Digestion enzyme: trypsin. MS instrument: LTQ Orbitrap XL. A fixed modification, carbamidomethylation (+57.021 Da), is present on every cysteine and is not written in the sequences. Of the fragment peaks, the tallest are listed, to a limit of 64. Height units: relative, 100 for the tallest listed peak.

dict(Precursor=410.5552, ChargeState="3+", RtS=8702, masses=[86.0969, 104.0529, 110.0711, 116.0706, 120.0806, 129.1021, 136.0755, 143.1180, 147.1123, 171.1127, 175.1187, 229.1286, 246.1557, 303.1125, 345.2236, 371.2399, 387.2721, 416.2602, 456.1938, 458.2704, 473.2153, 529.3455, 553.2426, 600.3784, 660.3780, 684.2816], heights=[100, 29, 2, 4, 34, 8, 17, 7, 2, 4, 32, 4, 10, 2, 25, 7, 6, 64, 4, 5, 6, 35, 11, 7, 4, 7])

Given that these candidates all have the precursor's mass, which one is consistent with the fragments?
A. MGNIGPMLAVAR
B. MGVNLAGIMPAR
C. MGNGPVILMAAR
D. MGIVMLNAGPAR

Result: A, MGNIGPMLAVAR. Matching b and y ions: 8 for A, 2 for B, 3 for C and 2 for D.

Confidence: near certain, 99%
Annotation:
  86.0969 imm. L/I
  416.2602 y(4)
  529.3455 y(5)
  175.1187 y(1)
  104.0529 imm. M
  345.2236 y(3)
  553.2426 b(6)-NH3
  246.1557 y(2)
  684.2816 b(7)-NH3
  143.1180 internal-IG-CO
  473.2153 b(5)
  456.1938 b(5)-NH3
  229.1286 y(2)-NH3
  660.3780 y(6)
  171.1127 internal-IG
  303.1125 b(3)